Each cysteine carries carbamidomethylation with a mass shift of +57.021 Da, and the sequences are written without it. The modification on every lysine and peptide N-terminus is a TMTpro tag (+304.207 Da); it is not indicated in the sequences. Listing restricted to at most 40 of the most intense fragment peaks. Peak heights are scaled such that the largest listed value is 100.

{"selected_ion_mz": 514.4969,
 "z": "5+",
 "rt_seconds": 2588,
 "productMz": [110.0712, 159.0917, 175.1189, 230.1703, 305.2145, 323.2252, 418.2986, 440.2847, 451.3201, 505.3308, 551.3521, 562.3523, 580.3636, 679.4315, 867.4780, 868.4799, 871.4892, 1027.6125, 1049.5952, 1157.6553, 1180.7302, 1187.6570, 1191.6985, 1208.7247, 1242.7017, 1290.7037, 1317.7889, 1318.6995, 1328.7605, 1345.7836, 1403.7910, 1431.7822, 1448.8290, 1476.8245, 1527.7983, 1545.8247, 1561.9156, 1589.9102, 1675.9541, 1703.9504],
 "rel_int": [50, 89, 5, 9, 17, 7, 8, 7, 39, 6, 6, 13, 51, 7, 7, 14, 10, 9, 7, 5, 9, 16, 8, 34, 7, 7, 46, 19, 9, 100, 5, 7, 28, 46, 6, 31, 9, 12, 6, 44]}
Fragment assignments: y1 +K = 451.3201, y2 +E = 580.3636, y3 +V = 679.4315, b5 = 1208.7247, b6 +H = 1345.7836, b7 +M = 1476.8245, b8 +I = 1589.9102, b9 +N = 1703.9504, y2-H2O = 562.3523, b5-NH3 = 1191.6985, b6-NH3 = 1328.7605, a5 = 1180.7302, a6 = 1317.7889, a7 = 1448.8290, a8 = 1561.9156, a9 = 1675.9541, imm. H = 110.0712, imm. W = 159.0917, tag ion = 305.2145
Likeliest peptide: RKEGEHMINWVEK, 0.99
Calculated mass: 2567.4464 Da; Precursor error: +0.7 ppm; Bond coverage: 8 of 12; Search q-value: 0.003; Measured neutral mass: 2567.448 Da

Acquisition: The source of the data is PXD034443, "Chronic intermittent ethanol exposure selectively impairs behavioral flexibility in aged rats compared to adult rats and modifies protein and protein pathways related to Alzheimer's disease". This sample is of Rattus norvegicus origin. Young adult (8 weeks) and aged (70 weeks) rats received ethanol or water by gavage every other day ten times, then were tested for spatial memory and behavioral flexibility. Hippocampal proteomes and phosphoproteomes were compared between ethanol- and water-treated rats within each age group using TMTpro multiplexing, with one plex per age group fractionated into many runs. Recorded for this sample: material: hippocampus; time: aged (70 weeks old at start); tmt mix: ethanol gavage and water gavage rats; fraction: 8. Proteolysis was carried out with trypsin. Instrument: Q Exactive HF.